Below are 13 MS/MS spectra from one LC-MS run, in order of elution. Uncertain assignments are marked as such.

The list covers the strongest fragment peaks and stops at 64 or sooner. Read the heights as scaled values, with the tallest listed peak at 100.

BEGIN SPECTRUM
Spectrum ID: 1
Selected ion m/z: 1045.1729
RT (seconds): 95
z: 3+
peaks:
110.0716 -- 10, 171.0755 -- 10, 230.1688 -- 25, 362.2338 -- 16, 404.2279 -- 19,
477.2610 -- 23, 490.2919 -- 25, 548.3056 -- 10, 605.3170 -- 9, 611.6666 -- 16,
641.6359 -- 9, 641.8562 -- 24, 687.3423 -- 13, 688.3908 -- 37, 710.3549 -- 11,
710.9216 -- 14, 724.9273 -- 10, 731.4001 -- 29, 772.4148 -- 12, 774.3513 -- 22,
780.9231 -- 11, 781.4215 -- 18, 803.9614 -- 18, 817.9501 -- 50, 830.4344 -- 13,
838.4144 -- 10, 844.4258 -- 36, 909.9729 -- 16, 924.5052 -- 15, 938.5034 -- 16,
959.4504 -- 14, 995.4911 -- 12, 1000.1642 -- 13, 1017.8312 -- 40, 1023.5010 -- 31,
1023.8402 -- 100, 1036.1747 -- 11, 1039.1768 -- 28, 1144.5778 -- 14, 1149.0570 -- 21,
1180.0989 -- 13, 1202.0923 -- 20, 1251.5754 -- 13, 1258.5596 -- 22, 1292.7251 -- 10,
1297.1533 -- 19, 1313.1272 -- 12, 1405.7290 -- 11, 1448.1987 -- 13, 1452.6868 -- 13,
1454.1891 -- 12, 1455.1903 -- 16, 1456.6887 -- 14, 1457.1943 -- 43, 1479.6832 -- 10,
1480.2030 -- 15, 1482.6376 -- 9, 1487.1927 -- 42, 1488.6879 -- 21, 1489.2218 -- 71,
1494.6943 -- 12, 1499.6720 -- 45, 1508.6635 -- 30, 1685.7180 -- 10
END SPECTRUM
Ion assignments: b1 = 362.2338, b2 = 477.2610, b4 = 605.3170, b9++ = 688.3908, y7-CH4SO = 710.3549, b11-H2O++ = 772.4148, y7 = 774.3513, b11++ = 781.4215, b7 = 830.4344, y9-CH4SO = 838.4144, b14++ = 909.9729, p-CH4SO+++ = 1023.8402, p-H2O+++ = 1039.1768, b26++ = 1480.2030, y16-CH4SO = 1508.6635
Top hit: [+304.2071]-GDAGPAGP[+15.9949]K[+304.2071]GEP[+15.9949]GSP[+15.9949]GENGAP[+15.9949]GQM[+15.9949]GPR [very low, 30%]

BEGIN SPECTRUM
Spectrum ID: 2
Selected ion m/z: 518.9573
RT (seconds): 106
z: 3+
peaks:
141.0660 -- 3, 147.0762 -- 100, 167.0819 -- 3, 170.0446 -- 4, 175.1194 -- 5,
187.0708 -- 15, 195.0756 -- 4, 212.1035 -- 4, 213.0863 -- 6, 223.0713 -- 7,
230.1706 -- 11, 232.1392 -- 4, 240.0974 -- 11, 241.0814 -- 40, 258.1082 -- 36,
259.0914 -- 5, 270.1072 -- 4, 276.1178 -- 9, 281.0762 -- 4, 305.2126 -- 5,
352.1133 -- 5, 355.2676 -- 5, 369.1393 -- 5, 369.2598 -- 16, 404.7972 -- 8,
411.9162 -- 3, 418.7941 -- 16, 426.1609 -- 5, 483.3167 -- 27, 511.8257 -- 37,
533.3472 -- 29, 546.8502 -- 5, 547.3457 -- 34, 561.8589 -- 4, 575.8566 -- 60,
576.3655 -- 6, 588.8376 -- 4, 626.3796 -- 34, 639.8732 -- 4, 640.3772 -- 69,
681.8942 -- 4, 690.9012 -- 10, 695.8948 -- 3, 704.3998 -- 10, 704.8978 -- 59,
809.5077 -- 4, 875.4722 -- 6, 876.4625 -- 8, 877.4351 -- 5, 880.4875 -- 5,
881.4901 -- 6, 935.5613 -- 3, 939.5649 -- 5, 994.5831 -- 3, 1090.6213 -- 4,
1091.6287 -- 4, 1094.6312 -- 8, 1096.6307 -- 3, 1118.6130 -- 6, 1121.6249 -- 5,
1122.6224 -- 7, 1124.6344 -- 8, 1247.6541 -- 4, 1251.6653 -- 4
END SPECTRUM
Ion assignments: y1 = 147.0762, int(EG) = 187.0708, y2-H2O = 258.1082, y2-NH3 = 259.0914, y2 = 276.1178, intact tag = 305.2126, b1++ = 369.2598, b2++ = 418.7941, b3++ = 483.3167, b4++ = 511.8257, b5++ = 547.3457, b6++ = 575.8566, b7++ = 640.3772, b8-H2O++ = 695.8948, b8++ = 704.8978
Top hit: [+304.2071]-K[+304.2071]VEGAGEEQ [high, 99%]
Calculated monoisotopic mass: 1553.8546 Da; Bond coverage: 8 of 8; Organism: Homo sapiens; Specificity: one end was not made by the enzyme; Order taken from the database: none

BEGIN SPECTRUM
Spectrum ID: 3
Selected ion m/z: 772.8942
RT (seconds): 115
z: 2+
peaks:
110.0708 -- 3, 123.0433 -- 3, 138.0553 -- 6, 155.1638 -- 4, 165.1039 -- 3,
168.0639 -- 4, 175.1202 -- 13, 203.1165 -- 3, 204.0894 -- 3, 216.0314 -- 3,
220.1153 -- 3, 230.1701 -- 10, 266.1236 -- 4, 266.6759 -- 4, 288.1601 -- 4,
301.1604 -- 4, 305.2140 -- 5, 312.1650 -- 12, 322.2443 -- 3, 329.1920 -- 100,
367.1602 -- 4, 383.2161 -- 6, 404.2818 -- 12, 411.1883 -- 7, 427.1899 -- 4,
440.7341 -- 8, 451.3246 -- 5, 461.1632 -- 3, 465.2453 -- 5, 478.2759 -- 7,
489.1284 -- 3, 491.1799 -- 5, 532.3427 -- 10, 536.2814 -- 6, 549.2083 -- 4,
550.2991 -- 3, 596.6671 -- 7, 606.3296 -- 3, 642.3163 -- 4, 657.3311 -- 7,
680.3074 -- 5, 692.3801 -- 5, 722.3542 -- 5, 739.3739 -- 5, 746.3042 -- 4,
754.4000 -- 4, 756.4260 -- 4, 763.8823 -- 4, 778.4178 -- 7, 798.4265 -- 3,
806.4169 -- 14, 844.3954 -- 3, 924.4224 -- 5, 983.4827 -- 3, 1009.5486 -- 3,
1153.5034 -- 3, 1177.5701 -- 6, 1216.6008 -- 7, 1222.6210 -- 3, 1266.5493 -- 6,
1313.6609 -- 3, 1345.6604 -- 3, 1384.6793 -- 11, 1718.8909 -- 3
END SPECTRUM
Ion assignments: y1 = 175.1202, intact tag = 305.2140, y3-NH3 = 312.1650, y3 = 329.1920, b1 = 404.2818, int(PPTD) = 411.1883, y4-NH3 = 427.1899, b3 = 532.3427, y6 = 642.3163, b4 = 692.3801, y7-NH3 = 722.3542, y7 = 739.3739, p-H2O++ = 763.8823, a5 = 778.4178, b5 = 806.4169, b7-NH3 = 983.4827, b9 = 1216.6008, b10 = 1313.6609
Top hit: [+304.2071]-VGAC[+57.0215]NPPTDPGR [high, 99%]
Calculated monoisotopic mass: 1543.7738 Da; Bond coverage: 8 of 11; Organism: Homo sapiens; Specificity: one end was not made by the enzyme; Order taken from the database: G2-A3, P7-D9

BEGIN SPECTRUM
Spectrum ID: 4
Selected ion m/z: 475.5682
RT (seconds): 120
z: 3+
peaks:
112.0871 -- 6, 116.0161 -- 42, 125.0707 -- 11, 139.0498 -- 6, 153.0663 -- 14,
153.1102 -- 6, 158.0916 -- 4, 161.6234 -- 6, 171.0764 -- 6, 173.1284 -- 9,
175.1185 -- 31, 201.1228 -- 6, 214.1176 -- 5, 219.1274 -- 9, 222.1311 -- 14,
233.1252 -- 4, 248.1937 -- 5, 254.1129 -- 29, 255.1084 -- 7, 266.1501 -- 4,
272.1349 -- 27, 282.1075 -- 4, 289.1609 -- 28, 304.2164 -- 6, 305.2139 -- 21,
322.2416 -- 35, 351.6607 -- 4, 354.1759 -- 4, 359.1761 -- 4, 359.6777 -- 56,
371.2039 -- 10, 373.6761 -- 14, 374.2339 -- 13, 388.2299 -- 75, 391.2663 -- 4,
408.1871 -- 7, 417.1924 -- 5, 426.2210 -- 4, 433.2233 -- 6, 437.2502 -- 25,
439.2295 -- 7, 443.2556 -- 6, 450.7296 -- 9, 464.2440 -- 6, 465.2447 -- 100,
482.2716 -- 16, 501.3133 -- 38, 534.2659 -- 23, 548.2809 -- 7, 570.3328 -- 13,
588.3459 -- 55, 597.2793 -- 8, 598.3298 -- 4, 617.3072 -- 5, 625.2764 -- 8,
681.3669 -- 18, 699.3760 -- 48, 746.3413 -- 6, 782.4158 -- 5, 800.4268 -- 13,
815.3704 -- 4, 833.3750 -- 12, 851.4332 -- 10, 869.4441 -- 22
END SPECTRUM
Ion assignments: immonium R-NH3 = 112.0871, y1-NH3 = 158.0916, int(SL-CO) = 173.1284, y1 = 175.1185, int(SL) = 201.1228, int(VN) = 214.1176, y2-NH3 = 272.1349, y2 = 289.1609, intact tag = 305.2139, y3-NH3 = 371.2039, y3 = 388.2299, a1 = 437.2502, b1 = 465.2447, y4 = 501.3133, y5-H2O = 570.3328, y5 = 588.3459, a2 = 597.2793, b2 = 625.2764, y6-H2O = 681.3669, y6 = 699.3760, y7-H2O = 782.4158, y7 = 800.4268
Top hit: [+304.2071]-C[+57.0215]C[+57.0215]TE[-18.0106]SLVNR [medium, 80%] or [+304.2071]-C[+57.0215]C[+57.0215]TES[-18.0106]LVNR [very low, 5%]
The peaks do not settle the modification site.

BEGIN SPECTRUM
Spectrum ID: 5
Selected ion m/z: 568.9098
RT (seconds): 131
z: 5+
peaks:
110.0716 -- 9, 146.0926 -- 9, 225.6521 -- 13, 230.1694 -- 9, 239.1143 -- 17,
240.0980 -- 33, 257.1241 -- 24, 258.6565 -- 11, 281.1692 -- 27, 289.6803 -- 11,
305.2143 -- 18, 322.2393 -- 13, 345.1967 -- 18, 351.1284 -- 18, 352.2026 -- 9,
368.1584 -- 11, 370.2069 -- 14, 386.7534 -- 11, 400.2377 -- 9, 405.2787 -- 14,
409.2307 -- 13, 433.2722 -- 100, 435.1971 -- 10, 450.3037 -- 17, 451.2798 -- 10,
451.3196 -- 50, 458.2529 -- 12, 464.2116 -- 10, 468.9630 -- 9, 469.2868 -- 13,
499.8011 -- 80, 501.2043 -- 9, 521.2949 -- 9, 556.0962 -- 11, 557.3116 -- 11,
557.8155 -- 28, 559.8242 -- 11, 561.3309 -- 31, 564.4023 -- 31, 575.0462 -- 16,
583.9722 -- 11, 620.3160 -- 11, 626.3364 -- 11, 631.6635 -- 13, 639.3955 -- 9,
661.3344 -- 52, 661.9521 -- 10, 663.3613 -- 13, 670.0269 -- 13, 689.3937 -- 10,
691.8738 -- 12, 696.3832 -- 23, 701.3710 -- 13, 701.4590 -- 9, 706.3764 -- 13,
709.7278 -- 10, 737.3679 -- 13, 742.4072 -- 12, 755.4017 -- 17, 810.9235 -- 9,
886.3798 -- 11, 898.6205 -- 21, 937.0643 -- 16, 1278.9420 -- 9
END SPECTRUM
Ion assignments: immonium H = 110.0716, intact tag = 305.2143, int(QQL) = 370.2069, y4++ = 386.7534, a1 = 405.2787, b1 = 433.2722, int(PEAH) = 435.1971, y5++ = 451.2798, y1 = 451.3196, y6++ = 499.8011, y7++ = 557.3116, b2 = 561.3309, y2 = 564.4023, b3 = 689.3937, y3 = 701.4590
Top hit: [+304.2071]-QQQQLQQ[+0.9840]QQQRDPEAHIK[+304.2071] [very low, 20%] or [+304.2071]-QQQQLQ[+0.9840]QQQQRDPEAHIK[+304.2071] [very low, 15%] or [+304.2071]-QQQQLQQQ[+0.9840]QQRDPEAHIK[+304.2071] [very low, 15%] or [+304.2071]-QQQQLQQQQQ[+0.9840]RDPEAHIK[+304.2071] [very low, 15%]

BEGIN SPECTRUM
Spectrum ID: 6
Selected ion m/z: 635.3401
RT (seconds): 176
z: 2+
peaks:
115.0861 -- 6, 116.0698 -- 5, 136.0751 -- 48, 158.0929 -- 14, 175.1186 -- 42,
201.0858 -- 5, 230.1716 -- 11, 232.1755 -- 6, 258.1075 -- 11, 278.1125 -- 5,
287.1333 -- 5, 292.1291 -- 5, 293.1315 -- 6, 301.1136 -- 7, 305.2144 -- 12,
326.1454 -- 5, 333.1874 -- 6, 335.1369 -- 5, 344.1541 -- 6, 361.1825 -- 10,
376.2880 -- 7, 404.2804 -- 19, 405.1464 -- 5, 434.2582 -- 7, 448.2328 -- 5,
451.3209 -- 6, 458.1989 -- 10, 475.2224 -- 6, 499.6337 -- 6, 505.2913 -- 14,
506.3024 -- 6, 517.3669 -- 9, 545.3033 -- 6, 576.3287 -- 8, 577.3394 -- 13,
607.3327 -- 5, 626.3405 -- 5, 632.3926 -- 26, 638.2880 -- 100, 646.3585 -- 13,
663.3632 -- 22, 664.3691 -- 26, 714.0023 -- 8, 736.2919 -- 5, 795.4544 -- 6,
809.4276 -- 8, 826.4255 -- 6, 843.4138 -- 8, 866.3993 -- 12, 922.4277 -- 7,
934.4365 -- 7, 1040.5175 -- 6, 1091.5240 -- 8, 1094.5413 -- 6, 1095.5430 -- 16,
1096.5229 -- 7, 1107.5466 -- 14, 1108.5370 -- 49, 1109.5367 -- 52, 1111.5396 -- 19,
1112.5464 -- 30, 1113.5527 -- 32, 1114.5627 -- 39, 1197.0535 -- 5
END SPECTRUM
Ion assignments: immonium Y = 136.0751, y1-NH3 = 158.0929, y1 = 175.1186, y2-NH3 = 287.1333, int(NGE) = 301.1136, intact tag = 305.2144, int(YNG) = 335.1369, y3-NH3 = 344.1541, y3 = 361.1825, a1 = 376.2880, b1 = 404.2804, y4-NH3 = 458.1989, y4 = 475.2224, b2 = 517.3669, p-H2O++ = 626.3405, b3 = 632.3926, y5 = 638.2880, y6-NH3 = 736.2919, b4 = 795.4544, y7 = 866.3993
Top hit: [+304.2071]-VIDYNGER [high, 99%]
Calculated monoisotopic mass: 1268.6686 Da; Bond coverage: 6 of 7; Organism: Homo sapiens; Specificity: one end was not made by the enzyme; Order taken from the database: G6-E7

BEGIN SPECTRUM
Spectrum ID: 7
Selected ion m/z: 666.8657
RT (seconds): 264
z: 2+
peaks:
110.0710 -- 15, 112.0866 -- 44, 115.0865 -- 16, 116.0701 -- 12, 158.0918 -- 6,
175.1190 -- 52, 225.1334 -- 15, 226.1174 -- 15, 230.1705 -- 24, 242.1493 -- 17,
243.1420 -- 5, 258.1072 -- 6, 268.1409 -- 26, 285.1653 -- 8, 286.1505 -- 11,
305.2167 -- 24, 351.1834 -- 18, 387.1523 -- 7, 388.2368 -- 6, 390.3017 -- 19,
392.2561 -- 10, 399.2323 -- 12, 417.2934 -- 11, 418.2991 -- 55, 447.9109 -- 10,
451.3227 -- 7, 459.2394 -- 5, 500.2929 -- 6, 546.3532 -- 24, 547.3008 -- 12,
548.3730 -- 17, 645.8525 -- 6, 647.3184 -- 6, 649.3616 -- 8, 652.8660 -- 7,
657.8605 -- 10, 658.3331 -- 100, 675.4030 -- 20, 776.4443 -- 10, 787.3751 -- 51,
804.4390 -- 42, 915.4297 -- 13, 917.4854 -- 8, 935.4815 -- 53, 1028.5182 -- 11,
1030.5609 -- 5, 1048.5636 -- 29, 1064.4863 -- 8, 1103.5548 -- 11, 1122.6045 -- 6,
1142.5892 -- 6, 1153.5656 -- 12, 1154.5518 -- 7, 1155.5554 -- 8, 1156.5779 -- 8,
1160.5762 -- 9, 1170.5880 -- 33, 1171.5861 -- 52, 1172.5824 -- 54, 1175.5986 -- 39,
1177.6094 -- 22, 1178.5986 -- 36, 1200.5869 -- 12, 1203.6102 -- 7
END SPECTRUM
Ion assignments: no ion series assigned
Top hit: none found

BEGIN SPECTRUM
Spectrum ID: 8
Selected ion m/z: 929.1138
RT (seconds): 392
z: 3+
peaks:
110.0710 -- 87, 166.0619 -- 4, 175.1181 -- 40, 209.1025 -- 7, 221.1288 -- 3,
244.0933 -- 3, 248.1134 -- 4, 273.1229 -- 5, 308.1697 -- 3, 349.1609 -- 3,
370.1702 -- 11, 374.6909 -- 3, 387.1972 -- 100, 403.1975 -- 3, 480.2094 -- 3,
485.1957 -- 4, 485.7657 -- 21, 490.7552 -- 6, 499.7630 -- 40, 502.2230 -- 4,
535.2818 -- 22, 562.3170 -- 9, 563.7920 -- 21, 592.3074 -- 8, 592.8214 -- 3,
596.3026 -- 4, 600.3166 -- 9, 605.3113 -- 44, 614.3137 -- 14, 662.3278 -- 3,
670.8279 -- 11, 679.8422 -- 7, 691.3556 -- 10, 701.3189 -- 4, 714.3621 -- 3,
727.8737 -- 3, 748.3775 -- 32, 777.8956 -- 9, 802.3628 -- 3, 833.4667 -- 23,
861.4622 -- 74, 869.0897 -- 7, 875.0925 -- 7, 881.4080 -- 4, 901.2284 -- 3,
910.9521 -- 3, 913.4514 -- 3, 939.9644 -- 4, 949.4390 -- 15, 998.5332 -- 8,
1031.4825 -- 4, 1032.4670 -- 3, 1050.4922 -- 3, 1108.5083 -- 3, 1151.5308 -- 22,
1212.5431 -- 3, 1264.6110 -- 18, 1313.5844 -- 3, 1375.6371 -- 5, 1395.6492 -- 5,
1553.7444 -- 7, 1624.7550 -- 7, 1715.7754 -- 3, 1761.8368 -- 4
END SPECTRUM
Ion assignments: immonium H = 110.0710, int(HA) = 209.1025, int(QD) = 244.0933, int(GLH) = 308.1697, int(GTML) = 403.1975, b6-H2O++ = 490.7552, b6++ = 499.7630, b7++ = 535.2818, b2 = 562.3170, b8++ = 563.7920, b9-H2O++ = 605.3113, b9++ = 614.3137, b10-H2O++ = 670.8279, b10++ = 679.8422, b3 = 691.3556, b4 = 748.3775, b12-H2O++ = 777.8956, a5 = 833.4667, b5 = 861.4622, b14++ = 910.9521
Top hit: [+304.2071]-QEEGLHAGTMLTTFTAQDPDRY [medium, 70%]

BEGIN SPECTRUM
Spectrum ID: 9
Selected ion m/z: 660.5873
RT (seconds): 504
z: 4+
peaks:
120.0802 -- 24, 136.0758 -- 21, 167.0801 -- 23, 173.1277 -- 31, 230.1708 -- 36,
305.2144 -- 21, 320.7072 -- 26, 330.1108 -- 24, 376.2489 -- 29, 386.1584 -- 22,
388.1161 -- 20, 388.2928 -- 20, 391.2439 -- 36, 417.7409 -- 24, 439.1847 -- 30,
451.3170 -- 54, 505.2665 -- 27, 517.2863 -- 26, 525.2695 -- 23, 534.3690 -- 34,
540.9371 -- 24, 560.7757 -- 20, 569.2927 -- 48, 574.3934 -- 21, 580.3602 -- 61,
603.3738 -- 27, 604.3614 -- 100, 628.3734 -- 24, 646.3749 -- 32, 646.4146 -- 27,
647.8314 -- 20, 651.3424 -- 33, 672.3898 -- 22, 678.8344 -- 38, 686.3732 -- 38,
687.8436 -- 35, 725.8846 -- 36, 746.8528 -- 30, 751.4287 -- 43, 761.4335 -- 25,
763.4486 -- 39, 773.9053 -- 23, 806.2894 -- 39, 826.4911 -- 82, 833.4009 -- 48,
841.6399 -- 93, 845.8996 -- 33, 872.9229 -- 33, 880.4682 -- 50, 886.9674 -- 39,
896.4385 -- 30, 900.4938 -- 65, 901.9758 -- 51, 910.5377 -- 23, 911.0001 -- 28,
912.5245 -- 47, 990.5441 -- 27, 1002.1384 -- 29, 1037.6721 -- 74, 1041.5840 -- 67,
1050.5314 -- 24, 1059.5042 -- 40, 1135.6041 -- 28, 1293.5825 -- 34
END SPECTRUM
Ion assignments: immonium F = 120.0802, intact tag = 305.2144, b1 = 376.2489, y1 = 451.3170, y2 = 580.3602, b3 = 604.3614, b4 = 751.4287, y4-NH3 = 763.4486, b5 = 880.4682, y7 = 1041.5840
Top hit: [+304.2071]-ALDFEQEM[+15.9949]ATAASSSSLEK[+304.2071] [fairly high, 90%]
Calculated monoisotopic mass: 2638.3293 Da; Bond coverage: 7 of 18; Specificity: one end was not made by the enzyme; Order taken from the database: L2-D3, Q6-A12, S13-L17

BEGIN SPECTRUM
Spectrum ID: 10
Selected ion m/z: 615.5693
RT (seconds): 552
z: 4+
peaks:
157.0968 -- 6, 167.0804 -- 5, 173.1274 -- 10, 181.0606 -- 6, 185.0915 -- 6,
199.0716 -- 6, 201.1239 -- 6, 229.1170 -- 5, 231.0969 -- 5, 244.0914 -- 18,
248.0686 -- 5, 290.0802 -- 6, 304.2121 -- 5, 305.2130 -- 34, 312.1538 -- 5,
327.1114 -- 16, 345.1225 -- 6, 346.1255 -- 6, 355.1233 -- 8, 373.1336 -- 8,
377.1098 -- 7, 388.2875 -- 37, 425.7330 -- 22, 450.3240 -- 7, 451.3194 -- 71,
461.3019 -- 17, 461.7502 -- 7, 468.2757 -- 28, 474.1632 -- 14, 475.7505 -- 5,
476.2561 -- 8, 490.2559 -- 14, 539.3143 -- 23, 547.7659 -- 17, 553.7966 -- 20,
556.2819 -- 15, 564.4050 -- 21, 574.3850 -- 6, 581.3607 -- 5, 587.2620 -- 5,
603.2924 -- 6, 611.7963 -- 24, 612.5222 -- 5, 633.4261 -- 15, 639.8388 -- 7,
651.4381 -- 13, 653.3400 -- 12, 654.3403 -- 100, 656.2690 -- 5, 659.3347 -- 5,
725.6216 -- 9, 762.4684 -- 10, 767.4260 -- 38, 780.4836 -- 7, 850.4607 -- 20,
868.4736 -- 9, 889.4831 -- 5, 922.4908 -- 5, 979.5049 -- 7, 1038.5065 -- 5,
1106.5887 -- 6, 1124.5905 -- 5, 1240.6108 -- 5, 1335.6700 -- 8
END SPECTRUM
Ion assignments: no ion series assigned
Top hit: no reliable match

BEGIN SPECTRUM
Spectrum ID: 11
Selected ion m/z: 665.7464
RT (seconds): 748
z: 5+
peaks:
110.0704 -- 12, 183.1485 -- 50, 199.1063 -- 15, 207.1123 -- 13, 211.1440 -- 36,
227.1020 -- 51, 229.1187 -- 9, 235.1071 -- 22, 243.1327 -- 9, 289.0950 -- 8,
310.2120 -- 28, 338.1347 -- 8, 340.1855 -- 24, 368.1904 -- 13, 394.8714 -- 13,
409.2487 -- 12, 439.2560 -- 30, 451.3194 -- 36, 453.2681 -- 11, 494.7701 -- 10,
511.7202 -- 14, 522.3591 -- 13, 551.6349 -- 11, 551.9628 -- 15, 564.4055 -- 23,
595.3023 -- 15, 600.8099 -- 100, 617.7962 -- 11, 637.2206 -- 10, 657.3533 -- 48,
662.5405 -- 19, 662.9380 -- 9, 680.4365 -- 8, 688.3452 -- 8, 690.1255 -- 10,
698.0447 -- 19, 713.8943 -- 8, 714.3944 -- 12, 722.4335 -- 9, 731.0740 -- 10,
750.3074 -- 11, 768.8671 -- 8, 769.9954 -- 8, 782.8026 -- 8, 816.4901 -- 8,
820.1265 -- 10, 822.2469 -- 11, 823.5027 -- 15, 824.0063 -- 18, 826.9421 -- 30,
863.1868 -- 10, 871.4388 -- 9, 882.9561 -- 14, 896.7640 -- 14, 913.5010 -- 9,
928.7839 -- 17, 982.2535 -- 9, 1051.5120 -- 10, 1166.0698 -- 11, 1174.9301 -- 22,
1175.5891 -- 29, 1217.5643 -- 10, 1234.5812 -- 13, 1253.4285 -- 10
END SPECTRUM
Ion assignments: immonium H = 110.0704, a2 = 207.1123, b2 = 235.1071, int(IVP) = 310.2120, int(PEI) = 340.1855, int(PIVE) = 439.2560, y1 = 451.3194, int(PEIL) = 453.2681, y6++ = 494.7701, y12+++ = 551.6349, y2 = 564.4055, y8++ = 600.8099, int(PDGDHD) = 637.2206, y9++ = 657.3533, y10++ = 713.8943, y10++ iso1 = 714.3944, y4 = 816.4901, y12++ = 826.9421, y13-NH3++ = 882.9561, y5-H2O = 913.5010, b11-NH3 = 1217.5643, b11 = 1234.5812
Top hit: YASIC[+57.0215]QQNGIVPIVEPEILPDGDHDLK[+304.2071] [fairly high, 90%]
Calculated monoisotopic mass: 3323.7032 Da; Bond coverage: 10 of 26; Order taken from the database: Y1-A2, S3-V11, P12-E15, P16-E17, P20-D21, G22-D23, H24-D25

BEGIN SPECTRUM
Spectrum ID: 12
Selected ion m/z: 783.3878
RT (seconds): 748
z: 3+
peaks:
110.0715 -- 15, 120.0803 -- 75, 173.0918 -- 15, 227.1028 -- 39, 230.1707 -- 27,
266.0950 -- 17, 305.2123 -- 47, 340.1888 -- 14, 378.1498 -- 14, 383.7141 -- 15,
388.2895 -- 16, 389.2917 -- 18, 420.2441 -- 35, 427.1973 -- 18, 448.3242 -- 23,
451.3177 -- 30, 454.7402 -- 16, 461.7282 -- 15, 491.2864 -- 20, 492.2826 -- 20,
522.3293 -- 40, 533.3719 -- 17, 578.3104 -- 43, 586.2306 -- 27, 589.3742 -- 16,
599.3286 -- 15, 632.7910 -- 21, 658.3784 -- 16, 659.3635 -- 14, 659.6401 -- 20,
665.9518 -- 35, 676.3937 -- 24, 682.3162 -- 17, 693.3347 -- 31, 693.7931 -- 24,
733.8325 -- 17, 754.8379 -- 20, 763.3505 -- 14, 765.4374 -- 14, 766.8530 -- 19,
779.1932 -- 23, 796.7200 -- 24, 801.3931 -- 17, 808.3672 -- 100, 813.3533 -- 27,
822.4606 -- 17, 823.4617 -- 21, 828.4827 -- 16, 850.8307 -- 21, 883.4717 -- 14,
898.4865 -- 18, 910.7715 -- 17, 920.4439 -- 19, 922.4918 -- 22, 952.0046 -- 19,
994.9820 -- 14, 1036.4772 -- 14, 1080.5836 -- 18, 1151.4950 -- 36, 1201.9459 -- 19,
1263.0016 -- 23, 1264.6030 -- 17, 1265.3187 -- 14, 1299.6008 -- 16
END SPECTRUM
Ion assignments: immonium F = 120.0803, intact tag = 305.2123, b1 = 420.2441, y1 = 451.3177, b2 = 491.2864, b3 = 578.3104, y7++ = 599.3286, y3-NH3 = 659.3635, y3 = 676.3937, b4 = 693.3347, b5 = 808.3672, y4 = 823.4617, y13-H2O++ = 920.4439, b7 = 1036.4772, b8 = 1151.4950, b9 = 1264.6030
Top hit: [+304.2071]-DASDDLDDLNFFN[-17.0265]QK[+304.2071] [low, 50%] or [+304.2071]-DASDDLDDLNFFNQ[-17.0265]K[+304.2071] [very low, 25%]
The peaks do not settle the modification site.

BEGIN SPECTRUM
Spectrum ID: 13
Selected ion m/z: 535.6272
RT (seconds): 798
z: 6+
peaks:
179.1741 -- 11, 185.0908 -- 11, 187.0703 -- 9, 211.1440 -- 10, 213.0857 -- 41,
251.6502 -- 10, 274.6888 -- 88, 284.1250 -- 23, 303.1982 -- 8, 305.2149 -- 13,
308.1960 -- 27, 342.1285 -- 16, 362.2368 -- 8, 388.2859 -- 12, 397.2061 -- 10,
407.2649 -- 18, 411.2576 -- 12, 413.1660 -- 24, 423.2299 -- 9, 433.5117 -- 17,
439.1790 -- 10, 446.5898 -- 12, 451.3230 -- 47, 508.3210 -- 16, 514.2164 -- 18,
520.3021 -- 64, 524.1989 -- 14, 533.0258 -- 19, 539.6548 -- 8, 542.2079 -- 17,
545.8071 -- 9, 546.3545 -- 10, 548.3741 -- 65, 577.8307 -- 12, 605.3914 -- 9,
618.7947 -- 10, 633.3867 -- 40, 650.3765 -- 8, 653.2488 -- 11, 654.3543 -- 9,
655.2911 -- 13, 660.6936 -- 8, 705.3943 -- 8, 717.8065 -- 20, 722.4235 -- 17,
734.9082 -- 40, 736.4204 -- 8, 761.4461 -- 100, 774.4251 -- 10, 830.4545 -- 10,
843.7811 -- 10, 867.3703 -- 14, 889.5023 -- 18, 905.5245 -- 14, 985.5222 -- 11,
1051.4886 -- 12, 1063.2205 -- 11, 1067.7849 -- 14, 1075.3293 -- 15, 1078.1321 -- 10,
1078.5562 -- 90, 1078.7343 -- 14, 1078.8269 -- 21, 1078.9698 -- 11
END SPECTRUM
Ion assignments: y2++ = 274.6888, int(PGE) = 284.1250, intact tag = 305.2149, int(PPL) = 308.1960, int(PDE) = 342.1285, b1 = 362.2368, int(PDIA) = 397.2061, int(PPLV) = 407.2649, int(PLVT) = 411.2576, int(PGEE) = 413.1660, int(PDEP) = 439.1790, y1 = 451.3230, b3 = 520.3021, int(PGEEE) = 542.2079, y2 = 548.3741, a4 = 605.3914, b4 = 633.3867, y9++ = 650.3765, int(PGEEEL) = 655.2911, b5 = 761.4461, y4-H2O = 774.4251, y5 = 889.5023
Top hit: [+304.2071]-GTGLQPGEEELPDIAPPLVTPDEPK[+304.2071] picked at isotope +1 [fairly high, 90%]
Calculated monoisotopic mass: 3206.7208 Da; Bond coverage: 8 of 24; Organism: Homo sapiens; Order taken from the database: T2-G3, P6-P16, P17-T20, P21-E23

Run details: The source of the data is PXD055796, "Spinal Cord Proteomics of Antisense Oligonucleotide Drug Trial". The sample material stems from Homo sapiens. Post-mortem spinal cord tissue from C9orf72 ALS patients treated with the antisense oligonucleotide BIIB078, untreated C9orf72 ALS cases and controls was profiled by global proteomics to assess target engagement and proteome changes. Samples were TMT-multiplexed in two batches, each fractionated offline by high-pH reversed-phase chromatography. Conditions of this sample: run type: fraction series; material: spinal cord tissue; extract: high-pH reversed-phase peptide fraction; fraction: 58. Protein cleavage by trypsin. Acquired on Orbitrap Astral with HCD.